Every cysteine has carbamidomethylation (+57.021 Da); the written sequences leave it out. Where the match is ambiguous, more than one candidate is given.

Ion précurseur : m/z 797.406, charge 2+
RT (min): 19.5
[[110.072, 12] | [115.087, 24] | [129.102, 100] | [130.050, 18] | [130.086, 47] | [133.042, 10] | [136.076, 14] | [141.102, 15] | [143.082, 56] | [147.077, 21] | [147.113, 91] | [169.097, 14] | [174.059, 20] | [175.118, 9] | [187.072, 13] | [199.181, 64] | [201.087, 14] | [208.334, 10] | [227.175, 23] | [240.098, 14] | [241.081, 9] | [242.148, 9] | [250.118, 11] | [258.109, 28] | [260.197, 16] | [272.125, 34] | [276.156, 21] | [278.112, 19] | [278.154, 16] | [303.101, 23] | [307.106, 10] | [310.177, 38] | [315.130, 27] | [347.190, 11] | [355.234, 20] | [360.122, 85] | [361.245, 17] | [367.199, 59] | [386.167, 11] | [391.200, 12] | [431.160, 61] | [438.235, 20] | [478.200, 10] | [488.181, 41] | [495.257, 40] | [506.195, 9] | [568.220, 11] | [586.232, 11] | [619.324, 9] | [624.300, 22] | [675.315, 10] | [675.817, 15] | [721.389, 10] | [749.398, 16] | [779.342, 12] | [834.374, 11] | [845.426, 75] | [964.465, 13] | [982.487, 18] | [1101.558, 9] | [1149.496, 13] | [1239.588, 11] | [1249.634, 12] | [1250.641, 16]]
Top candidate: LIQEQHPEEETIK
Match confidence: 0.99
Mods: none
Elemental formula: C69H112N18O25
Calculated mass: 1592.8046 Da
Explained intensity: 38%
Bond coverage: 8 of 12
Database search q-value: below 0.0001
Protein match: Spectrin alpha, non-erythrocytic 1 (SPTAN1, A0ABI8AFI9)
Residues: 215-227
Neutral mass: 1592.797 Da
Assigned peaks:
| m/z | ion |
|---|---|
| 110.072 | immonium H |
| 129.102 | y1-H2O |
| 130.086 | y1-NH3 |
| 147.113 | y1 |
| 199.181 | a2 |
| 227.175 | b2 |
| 260.197 | y2 |
| 355.234 | b3 |
| 361.245 | y3 |
| 386.167 | internal-QEQ |
| 586.232 | internal-PEEET |
| 619.324 | y5 |
| 675.315 | y11-H2O++ |
| 675.817 | y11-NH3++ |
| 749.398 | b6 |
| 845.426 | y7 |
| 964.465 | y8-H2O |
| 982.487 | y8 |
| 1239.588 | y10 |

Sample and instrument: Species sampled: Felis catus. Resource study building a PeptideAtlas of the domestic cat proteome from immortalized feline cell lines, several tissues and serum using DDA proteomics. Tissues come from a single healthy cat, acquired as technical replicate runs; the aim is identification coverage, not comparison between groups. Recorded for this sample: material: brain tissue; health: healthy. Peptides were produced with trypsin as the protease. Acquisition: HCD on Q Exactive HF.